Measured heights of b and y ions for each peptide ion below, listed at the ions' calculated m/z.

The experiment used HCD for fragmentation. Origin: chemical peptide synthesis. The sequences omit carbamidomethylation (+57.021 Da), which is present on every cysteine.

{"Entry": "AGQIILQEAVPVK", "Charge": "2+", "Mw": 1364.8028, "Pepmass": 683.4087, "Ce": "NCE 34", "ions": [[129.07, 12, "b2"], [147.11, 16, "y1"], [246.18, 5, "y2"], [257.12, 76, "b3"], [343.23, 100, "y3"], [370.21, 34, "b4"], [385.72, 1, "y7++"], [442.30, 15, "y4"], [483.29, 10, "b5"], [513.34, 6, "y5"], [596.38, 3, "b6"], [642.38, 7, "y6"], [724.44, 1, "b7"], [770.44, 11, "y7"], [853.48, 1, "b8"], [883.52, 26, "y8"], [924.51, 2, "b9"], [996.61, 22, "y9"], [1023.58, 1, "b10"], [1109.69, 7, "y10"]]}

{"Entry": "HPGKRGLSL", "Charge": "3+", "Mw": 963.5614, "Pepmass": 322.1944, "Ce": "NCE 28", "ions": [[110.07, 100, "H immonium"], [132.10, 21, "y1"], [219.13, 8, "y2"], [235.12, 15, "b2"], [288.67, 1, "b5++"], [292.14, 1, "b3"], [317.18, 3, "b6++"], [337.22, 1, "y6++"], [365.73, 1, "y7++"], [373.72, 6, "b7++"], [414.26, 27, "y8++"], [417.24, 15, "b8++"], [545.34, 1, "y5"], [673.44, 2, "y6"], [730.46, 7, "y7"], [746.44, 1, "b7"]]}

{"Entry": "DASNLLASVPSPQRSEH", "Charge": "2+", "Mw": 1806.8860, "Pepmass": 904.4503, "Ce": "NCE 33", "ions": [[156.08, 19, "y1"], [187.07, 7, "b2"], [274.10, 3, "b3"], [285.12, 1, "y2"], [372.15, 2, "y3"], [388.15, 13, "b4"], [469.23, 4, "y8++"], [501.23, 33, "b5"], [528.25, 3, "y4"], [597.80, 1, "y11++"], [614.31, 8, "b6"], [654.34, 2, "y12++"], [685.35, 5, "b7"], [710.88, 1, "y13++"], [753.36, 9, "y6"], [772.38, 2, "b8"], [811.42, 1, "y15++"], [840.40, 5, "y7"], [871.45, 1, "b9"], [937.45, 100, "y8"], [1036.52, 12, "y9"], [1123.55, 25, "y10"], [1152.59, 1, "b12"], [1194.59, 28, "y11"], [1307.67, 12, "y12"], [1420.75, 1, "y13"]]}

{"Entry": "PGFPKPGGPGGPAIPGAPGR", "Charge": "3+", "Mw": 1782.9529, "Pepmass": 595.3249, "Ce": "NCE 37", "ions": [[155.08, 20, "b2"], [165.10, 1, "y3++"], [175.12, 5, "y1"], [232.14, 1, "y2"], [277.66, 18, "y6++"], [302.15, 8, "b3"], [329.19, 7, "y3"], [334.20, 1, "y7++"], [341.19, 1, "b7++"], [369.70, 1, "b8++"], [399.20, 2, "b4"], [400.23, 3, "y4"], [418.23, 1, "b9++"], [446.74, 1, "b10++"], [457.25, 17, "y5"], [475.25, 7, "b11++"], [523.77, 4, "b12++"], [527.30, 2, "b5"], [554.30, 100, "y6"], [559.29, 3, "b13++"], [629.34, 3, "y15++"], [667.39, 6, "y7"], [681.37, 1, "b7"], [693.39, 1, "y16++"], [728.39, 1, "b17++"], [738.43, 5, "y8"], [741.91, 2, "y17++"], [815.45, 1, "y18++"], [835.48, 5, "y9"], [843.96, 1, "y19++"], [892.47, 2, "b10"], [949.49, 12, "b11"], [1046.57, 1, "y12"], [1103.60, 1, "y13"], [1117.58, 8, "b13"], [1160.62, 1, "y14"], [1230.66, 2, "b14"], [1257.67, 4, "y15"]]}